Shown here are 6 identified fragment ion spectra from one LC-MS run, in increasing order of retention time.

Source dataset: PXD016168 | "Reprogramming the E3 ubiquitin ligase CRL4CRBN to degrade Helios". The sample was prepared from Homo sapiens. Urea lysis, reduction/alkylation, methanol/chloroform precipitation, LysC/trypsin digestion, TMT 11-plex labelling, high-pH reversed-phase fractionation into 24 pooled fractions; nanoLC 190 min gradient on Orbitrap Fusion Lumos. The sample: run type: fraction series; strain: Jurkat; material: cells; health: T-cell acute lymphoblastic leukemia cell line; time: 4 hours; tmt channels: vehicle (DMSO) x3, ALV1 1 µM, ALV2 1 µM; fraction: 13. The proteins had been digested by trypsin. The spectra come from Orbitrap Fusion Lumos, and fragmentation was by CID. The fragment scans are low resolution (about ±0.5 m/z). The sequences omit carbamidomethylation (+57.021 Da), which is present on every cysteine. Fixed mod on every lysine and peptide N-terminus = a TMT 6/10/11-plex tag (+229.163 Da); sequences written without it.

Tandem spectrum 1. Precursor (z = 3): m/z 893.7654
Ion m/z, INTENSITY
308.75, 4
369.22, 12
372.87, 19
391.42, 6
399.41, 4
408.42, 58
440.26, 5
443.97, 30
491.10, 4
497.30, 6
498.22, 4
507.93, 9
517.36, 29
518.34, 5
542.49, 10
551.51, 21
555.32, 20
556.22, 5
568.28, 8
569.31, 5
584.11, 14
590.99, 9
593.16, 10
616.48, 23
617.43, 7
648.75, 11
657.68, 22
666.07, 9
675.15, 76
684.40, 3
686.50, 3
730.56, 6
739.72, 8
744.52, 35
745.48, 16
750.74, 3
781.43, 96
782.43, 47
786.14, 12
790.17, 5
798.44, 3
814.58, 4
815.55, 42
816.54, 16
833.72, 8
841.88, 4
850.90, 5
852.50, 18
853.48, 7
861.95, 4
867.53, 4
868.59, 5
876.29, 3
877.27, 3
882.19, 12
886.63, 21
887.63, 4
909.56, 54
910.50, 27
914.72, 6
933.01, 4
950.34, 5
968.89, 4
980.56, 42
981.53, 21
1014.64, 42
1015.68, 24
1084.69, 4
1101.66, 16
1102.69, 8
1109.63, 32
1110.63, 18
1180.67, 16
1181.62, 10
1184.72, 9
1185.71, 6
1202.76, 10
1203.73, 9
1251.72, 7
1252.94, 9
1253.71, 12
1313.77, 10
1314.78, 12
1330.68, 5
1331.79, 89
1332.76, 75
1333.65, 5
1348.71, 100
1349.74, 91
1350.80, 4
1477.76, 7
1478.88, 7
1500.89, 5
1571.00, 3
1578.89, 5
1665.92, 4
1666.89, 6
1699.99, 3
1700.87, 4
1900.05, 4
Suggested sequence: SAEVQAAQSTEPAAEAGAPEGEGHR [firm, 99%]
Molecular formula: C107[13C]4H176N33[15N]O43 | Precursor error: +0.3 ppm | Matched intensity: 87% | Neutral mass: 2678.274 Da | Residues whose order the peaks leave open: S1-E3, G21-E22, G23-R25
What each peak is: 369.22: y3+ | 372.87: b5++ | 391.42: y7++ | 408.42: b6++ | 443.97: b7++ | 507.93: b8++ | 517.36: b3+ | 518.34: b3+ 13C | 551.51: b9++ | 555.32: y5+ | 556.22: y5+ 13C | 590.99: y12++ | 616.48: b4+ | 666.07: y14-H2O++ | 675.15: y14++ | 684.40: y6+ | 730.56: y15-H2O++ | 739.72: y15++ | 744.52: b5+ | 745.48: b5+ 13C | 781.43: y7+ | 782.43: y7+ 13C | 786.14: b14++ | 790.17: y16++ | 798.44: b6-NH3+ | 815.55: b6+ | 816.54: b6+ 13C | 833.72: y17++ | 852.50: y8+ | 853.48: y8+ 13C | 868.59: b7-H2O+ | 886.63: b7+ | 887.63: b7+ 13C | 909.56: y9+ | 910.50: y9+ 13C | 914.72: b17++ | 933.01: y19++ | 980.56: y10+ | 981.53: y10+ 13C | 1014.64: b8+ | 1015.68: b8+ 13C | 1084.69: b9-NH3+ | 1101.66: b9+ | 1102.69: b9+ 13C | 1109.63: y11+ | 1110.63: y11+ 13C | 1180.67: y12+ | 1181.62: y12+ 13C | 1184.72: b10-H2O+ or b23++ | 1202.76: b10+ | 1203.73: b10+ 13C | 1251.72: y13+ | 1313.77: b11-H2O+ | 1314.78: b11-NH3+ | 1330.68: y14-H2O+ | 1331.79: b11+ | 1332.76: b11+ 13C | 1348.71: y14+ | 1349.74: y14+ 13C | 1477.76: y15+ | 1478.88: y15+ 13C | 1571.00: b14+ | 1578.89: y16+ | 1665.92: y17+ | 1699.99: b15+ | 1700.87: b15+ 13C

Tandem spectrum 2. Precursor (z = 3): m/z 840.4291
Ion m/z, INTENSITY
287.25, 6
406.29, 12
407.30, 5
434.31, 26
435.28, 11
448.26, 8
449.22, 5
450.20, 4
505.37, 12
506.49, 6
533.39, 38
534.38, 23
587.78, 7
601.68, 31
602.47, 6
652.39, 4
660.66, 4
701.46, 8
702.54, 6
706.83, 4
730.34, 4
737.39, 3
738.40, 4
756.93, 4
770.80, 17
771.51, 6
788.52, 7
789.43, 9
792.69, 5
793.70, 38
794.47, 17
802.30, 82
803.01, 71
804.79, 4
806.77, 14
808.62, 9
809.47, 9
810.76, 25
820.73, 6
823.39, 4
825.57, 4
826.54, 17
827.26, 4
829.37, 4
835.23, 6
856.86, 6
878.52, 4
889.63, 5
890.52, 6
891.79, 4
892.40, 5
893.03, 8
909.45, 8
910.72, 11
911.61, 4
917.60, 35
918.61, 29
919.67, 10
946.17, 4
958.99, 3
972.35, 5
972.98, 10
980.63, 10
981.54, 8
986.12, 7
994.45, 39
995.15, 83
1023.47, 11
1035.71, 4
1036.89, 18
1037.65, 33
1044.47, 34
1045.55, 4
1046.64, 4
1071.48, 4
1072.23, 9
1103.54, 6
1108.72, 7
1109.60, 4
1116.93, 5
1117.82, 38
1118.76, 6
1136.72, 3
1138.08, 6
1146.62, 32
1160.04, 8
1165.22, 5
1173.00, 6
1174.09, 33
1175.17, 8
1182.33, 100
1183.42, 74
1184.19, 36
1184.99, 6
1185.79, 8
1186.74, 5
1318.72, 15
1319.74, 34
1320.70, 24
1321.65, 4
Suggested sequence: GFVPASEQRPLQATACECLR [firm, 99%]
Molecular formula: C104[13C]4H176N31[15N]O33S2 | Precursor error: +1.2 ppm | Matched intensity: 26% | Neutral mass: 2518.265 Da | Residues whose order the peaks leave open: P4-A5, Q8-R9, P10-Q12, C16-E17, C18-R20
What each peak is: 287.25: b1+ | 406.29: a2+ | 434.31: b2+ | 448.26: y3+ | 505.37: a3+ | 533.39: b3+ | 601.68: b9++ | 701.46: b5+ | 737.39: y5+ | 770.80: b12++ | 788.52: b6+ | 802.30: y13++ | 808.62: y6+ | 909.45: y7+ | 917.60: b7+ | 980.63: y8+ | 981.54: y8+ 13C | 994.45: y17++ | 1036.89: b17++ | 1318.72: y11+

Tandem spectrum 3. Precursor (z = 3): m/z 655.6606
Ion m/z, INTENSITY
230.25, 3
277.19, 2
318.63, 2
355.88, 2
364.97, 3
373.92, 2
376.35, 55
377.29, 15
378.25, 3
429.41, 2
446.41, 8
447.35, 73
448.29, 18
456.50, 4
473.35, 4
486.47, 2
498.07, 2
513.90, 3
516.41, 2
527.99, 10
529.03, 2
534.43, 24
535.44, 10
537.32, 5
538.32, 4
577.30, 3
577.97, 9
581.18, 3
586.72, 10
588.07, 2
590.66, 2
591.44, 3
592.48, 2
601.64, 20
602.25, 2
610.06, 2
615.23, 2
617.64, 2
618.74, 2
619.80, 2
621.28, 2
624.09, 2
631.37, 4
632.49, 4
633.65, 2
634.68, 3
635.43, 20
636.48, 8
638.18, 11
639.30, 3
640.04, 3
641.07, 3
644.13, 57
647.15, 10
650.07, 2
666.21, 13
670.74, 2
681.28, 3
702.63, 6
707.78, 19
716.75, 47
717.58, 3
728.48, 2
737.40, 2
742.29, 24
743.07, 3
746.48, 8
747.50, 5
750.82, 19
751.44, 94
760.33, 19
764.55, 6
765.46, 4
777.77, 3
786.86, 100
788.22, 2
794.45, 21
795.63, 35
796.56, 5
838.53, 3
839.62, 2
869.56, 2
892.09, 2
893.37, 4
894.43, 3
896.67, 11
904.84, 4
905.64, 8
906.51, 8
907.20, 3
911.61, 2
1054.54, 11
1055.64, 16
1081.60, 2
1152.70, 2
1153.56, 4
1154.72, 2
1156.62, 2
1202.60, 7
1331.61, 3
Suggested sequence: DNGDYPYFETSAK [firm, 99%]
Molecular formula: C83[13C]8H131N17[15N]2O29 | Precursor error: +1.6 ppm | Matched intensity: 46% | Neutral mass: 1963.960 Da | Residues whose order the peaks leave open: D1-D4
What each peak is: 376.35: y1+ | 377.29: y1+ 13C | 429.41: y2-H2O+ | 446.41: b6++ | 447.35: y2+ | 448.29: y2+ 13C | 456.50: y6++ | 527.99: b7++ | 534.43: y3+ | 535.44: y3+ 13C | 586.72: y8++ | 601.64: b8++ | 631.37: b4+ | 635.43: y4+ | 636.48: y4+ 13C | 666.21: b9++ | 716.75: b10++ | 746.48: y5-H2O+ | 750.82: b11-H2O++ | 760.33: b11++ | 764.55: y5+ | 794.45: b5+ | 795.63: b12++ | 911.61: y6+ | 1054.54: b7+

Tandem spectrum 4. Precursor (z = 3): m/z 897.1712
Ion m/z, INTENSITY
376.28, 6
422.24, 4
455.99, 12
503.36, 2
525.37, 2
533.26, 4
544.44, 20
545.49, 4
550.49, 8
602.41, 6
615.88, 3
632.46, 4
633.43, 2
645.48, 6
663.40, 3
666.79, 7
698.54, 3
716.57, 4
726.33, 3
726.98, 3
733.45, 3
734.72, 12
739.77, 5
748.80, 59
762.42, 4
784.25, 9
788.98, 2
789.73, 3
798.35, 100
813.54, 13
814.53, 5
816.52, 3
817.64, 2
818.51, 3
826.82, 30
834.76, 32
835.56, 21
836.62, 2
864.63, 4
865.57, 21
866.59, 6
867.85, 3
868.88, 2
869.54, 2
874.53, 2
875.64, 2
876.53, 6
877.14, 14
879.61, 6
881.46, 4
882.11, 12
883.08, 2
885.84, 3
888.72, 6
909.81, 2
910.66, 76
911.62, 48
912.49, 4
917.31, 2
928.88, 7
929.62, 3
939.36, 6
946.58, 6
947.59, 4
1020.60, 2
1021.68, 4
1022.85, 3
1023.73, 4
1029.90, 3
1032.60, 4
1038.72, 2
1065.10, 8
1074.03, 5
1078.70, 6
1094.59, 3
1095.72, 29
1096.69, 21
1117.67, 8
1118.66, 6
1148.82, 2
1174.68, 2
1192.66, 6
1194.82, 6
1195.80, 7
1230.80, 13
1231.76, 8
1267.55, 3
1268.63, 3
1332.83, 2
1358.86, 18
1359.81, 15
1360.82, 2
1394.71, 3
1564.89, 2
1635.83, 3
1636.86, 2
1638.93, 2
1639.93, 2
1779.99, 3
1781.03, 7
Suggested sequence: SSVETTPSVIQHVGQPPATPAK [firm, 99%]
Molecular formula: C113[13C]8H199N29[15N]2O37 | Precursor error: +2.4 ppm | Matched intensity: 61% | Neutral mass: 2688.492 Da | Residues whose order the peaks leave open: S1-V3, T6-V9, P20-K22
What each peak is: 455.99: y7++ | 503.36: b3+ | 544.44: y3+ | 545.49: y3+ 13C | 632.46: b4+ | 645.48: y4+ | 698.54: y5-H2O+ | 716.57: y5+ | 733.45: b5+ | 748.80: b12++ | 798.35: b13++ | 813.54: y6+ | 814.53: y6+ 13C | 816.52: b6-H2O+ | 826.82: b14++ | 910.66: y7+ | 911.62: y7+ 13C | 1021.68: y8-NH3+ | 1022.85: y8-NH3+ 13C | 1029.90: y18++ | 1038.72: y8+ | 1078.70: y9-NH3+ | 1095.72: y9+ | 1096.69: y9+ 13C | 1117.67: b9+ | 1118.66: b9+ 13C | 1194.82: y10+ | 1230.80: b10+ | 1231.76: b10+ 13C | 1358.86: b11+ | 1359.81: b11+ 13C | 1779.99: b15+

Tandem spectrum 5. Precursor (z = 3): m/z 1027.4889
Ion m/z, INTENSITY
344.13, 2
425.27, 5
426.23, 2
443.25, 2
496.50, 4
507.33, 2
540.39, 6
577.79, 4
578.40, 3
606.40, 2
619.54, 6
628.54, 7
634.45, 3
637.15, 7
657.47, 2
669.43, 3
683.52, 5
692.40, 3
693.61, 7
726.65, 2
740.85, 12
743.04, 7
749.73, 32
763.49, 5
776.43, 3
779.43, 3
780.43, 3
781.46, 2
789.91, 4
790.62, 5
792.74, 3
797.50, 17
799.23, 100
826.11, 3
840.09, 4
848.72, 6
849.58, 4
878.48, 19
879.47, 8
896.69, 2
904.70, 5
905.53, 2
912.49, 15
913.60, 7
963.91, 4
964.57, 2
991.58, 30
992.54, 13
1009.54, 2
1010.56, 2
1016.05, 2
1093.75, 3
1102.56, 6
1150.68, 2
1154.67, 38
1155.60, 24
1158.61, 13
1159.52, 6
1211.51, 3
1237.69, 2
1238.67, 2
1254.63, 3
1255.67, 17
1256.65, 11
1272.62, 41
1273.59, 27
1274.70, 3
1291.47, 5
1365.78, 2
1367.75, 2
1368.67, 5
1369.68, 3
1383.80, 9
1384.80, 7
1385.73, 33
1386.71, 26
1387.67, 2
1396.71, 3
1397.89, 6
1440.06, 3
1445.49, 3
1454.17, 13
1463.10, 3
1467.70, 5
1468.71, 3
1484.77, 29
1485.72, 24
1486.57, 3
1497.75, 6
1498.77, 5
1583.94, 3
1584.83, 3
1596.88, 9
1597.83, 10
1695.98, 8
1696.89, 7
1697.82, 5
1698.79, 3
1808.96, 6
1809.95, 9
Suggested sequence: GPSYEDLYTQNVVINMDDQEDLHR [firm, 99%]
Molecular formula: C129[13C]4H203N34[15N]O47S | Precursor error: +1.7 ppm | Matched intensity: 76% | Neutral mass: 3079.445 Da | Residues whose order the peaks leave open: P2-Y4, M16-D17, L22-R24
What each peak is: 425.27: y3+ | 540.39: y4+ | 606.40: a4+ | 634.45: b4+ | 669.43: y5+ | 743.04: y12++ | 749.73: b11++ | 763.49: b5+ | 779.43: y6-H2O+ | 780.43: y6-NH3+ | 781.46: y6-NH3+ 13C | 797.50: y6+ | 799.23: b12++ | 878.48: b6+ | 879.47: b6+ 13C | 912.49: y7+ | 991.58: b7+ | 992.54: b7+ 13C | 1009.54: y8-H2O+ | 1154.67: b8+ | 1155.60: b8+ 13C | 1158.61: y9+ | 1159.52: y9+ 13C | 1237.69: b9-H2O+ | 1238.67: b9-H2O+ 13C | 1254.63: y10-H2O+ | 1255.67: b9+ | 1256.65: b9+ 13C | 1272.62: y10+ | 1273.59: y10+ 13C | 1365.78: b10-H2O+ | 1367.75: y11-H2O+ | 1368.67: y11-NH3+ | 1369.68: y11-NH3+ 13C | 1383.80: b10+ | 1384.80: b10+ 13C | 1385.73: y11+ | 1386.71: y11+ 13C | 1397.89: y23++ | 1467.70: y12-NH3+ | 1468.71: y12-NH3+ 13C | 1484.77: y12+ | 1485.72: y12+ 13C | 1497.75: b11+ | 1498.77: b11+ 13C | 1583.94: y13+ | 1584.83: y13+ 13C | 1596.88: b12+ | 1597.83: b12+ 13C | 1695.98: b13+ | 1696.89: b13+ 13C

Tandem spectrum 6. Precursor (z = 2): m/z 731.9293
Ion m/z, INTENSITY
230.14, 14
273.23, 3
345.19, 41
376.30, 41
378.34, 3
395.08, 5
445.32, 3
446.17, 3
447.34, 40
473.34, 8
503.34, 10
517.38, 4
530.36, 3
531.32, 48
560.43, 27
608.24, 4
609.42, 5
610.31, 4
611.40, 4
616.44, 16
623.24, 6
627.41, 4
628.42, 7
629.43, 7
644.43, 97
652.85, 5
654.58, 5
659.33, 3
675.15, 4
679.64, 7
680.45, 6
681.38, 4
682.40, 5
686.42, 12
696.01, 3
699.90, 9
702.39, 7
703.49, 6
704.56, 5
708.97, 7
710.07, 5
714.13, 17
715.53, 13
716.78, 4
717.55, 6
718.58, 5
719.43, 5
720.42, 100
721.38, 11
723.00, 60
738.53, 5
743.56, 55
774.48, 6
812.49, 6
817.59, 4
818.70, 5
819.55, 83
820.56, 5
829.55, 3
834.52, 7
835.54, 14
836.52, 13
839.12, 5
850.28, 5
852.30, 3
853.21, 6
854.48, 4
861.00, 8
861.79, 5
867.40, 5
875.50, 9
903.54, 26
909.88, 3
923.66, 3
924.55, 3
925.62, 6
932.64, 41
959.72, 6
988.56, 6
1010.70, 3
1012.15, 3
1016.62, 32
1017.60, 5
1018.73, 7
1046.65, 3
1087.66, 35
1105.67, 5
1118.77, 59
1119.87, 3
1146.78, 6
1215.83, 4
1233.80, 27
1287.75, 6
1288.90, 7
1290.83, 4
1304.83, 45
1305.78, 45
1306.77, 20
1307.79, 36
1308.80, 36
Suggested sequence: DWLVCLAK [firm, 99%]
Molecular formula: C62[13C]8H113N13[15N]2O16S | Precursor error: +1.4 ppm | Matched intensity: 59% | Neutral mass: 1461.844 Da | Residues whose order the peaks leave open: none
What each peak is: 345.19: b1+ | 376.30: y1+ | 447.34: y2+ | 503.34: a2+ | 531.32: b2+ | 560.43: y3+ | 616.44: a3+ | 644.43: b3+ | 715.53: a4+ | 720.42: y4+ | 721.38: y4+ 13C | 723.00: p-H2O++ | 743.56: b4+ | 819.55: y5+ | 820.56: y5+ 13C | 875.50: a5+ | 903.54: b5+ | 932.64: y6+ | 988.56: a6+ | 1016.62: b6+ | 1017.60: b6+ 13C | 1087.66: b7+ | 1118.77: y7+ | 1119.87: y7+ 13C